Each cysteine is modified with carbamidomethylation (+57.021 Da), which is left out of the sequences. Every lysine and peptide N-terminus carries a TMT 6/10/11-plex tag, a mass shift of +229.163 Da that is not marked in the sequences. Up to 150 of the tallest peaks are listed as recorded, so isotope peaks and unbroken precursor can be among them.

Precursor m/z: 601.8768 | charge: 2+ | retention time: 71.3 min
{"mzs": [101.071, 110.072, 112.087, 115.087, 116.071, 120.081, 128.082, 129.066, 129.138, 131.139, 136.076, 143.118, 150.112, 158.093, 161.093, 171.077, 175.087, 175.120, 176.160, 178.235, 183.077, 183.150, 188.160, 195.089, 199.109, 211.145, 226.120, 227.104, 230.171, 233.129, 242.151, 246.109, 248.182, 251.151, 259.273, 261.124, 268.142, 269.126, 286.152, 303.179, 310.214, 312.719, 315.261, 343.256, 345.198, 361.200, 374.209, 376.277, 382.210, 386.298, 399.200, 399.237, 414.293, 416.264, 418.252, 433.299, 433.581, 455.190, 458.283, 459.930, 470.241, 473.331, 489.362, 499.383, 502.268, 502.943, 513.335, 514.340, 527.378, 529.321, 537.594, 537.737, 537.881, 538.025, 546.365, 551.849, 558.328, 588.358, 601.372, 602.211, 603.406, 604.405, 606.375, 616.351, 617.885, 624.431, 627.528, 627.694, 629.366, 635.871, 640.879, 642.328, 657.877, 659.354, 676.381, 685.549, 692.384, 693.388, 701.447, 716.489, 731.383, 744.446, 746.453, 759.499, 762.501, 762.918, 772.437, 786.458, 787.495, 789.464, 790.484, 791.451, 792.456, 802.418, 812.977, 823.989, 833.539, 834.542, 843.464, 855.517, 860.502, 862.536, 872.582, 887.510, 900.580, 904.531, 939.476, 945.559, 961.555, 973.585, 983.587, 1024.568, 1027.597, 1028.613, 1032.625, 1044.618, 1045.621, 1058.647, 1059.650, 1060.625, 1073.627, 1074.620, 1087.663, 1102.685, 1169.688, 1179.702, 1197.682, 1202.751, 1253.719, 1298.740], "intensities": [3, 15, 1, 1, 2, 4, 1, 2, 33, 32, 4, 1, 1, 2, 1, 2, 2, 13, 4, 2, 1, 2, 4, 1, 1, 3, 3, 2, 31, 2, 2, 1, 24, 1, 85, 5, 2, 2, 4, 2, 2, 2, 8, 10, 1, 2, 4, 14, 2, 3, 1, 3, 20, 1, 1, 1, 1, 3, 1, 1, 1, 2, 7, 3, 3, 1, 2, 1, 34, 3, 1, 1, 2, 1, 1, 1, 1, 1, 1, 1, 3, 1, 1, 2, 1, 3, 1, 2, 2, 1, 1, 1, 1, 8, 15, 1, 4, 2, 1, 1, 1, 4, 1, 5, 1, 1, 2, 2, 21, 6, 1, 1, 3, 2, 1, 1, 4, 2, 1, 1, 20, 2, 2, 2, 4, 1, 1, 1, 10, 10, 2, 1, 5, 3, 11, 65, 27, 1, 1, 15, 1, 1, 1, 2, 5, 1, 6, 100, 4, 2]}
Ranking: {"LALPYLQR": "near certain"}
Elemental formula: C54[13C]4H96N13[15N]O13 | Theoretical neutral mass: 1201.7386 Da | Precursor error: +0.4 ppm | Intensity explained: 46% | Bond coverage: 7 of 7 | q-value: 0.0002 | Neutral mass: 1201.739 Da
Annotation:
101.07	immonium Q
112.09	immonium R-NH3
129.14	tag reporter
131.14	tag reporter
136.08	immonium Y
158.09	y1-NH3
175.12	y1
230.17	intact tag
286.15	y2-NH3
303.18	y2
315.26	a1
343.26	b1
374.21	internal LPY
386.30	a2
399.24	y3-NH3
414.29	b2
416.26	y3
499.38	a3
502.27	internal PYLQ
527.38	b3
624.43	b4
659.35	y5-NH3
676.38	y5
759.50	a5
772.44	y6-NH3
787.50	b5
789.46	y6
860.50	y7
872.58	a6
900.58	b6
1202.75	precursor

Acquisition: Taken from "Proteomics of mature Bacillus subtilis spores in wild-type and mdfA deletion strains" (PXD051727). The sample under study is from Bacillus subtilis PY79. Experimental condition: strain: PY79; material: mature spores; extract: high pH reversed-phase peptide fraction; fraction: 7. The sample was digested using trypsin. The instrument in this experiment was Orbitrap Fusion.